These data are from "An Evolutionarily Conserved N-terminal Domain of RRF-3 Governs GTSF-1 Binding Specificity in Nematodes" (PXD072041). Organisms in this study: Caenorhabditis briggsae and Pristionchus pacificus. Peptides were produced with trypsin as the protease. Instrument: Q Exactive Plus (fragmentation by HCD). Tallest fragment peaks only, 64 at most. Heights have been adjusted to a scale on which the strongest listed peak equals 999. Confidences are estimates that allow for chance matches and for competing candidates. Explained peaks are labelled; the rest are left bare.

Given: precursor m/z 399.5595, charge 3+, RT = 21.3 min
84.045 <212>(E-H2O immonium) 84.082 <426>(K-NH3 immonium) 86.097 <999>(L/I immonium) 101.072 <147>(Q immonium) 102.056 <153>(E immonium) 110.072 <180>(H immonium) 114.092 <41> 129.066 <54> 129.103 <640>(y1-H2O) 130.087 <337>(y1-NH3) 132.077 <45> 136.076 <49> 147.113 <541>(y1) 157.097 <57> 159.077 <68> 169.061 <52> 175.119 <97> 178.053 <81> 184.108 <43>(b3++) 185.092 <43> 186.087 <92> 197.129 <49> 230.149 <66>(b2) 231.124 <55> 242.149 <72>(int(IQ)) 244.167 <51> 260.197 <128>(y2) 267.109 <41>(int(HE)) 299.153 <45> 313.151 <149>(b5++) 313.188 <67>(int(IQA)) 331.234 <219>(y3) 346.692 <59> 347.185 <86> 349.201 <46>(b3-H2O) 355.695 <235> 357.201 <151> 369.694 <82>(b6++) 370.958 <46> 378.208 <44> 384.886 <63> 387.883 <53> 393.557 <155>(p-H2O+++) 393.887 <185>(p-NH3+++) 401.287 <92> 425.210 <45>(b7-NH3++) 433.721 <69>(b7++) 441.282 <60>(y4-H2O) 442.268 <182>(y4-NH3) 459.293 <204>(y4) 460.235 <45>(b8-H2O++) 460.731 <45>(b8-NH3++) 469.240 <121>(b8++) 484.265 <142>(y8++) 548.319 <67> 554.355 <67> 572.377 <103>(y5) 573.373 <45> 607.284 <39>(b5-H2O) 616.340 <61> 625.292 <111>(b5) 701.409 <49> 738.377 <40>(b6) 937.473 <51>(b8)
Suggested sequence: TKHEEIQALK
Posterior probability: 99%
Modified residues: none
Precursor error: +0.5 ppm
Bonds covered: 7 of 9
Residues whose order the peaks leave open: T1-K2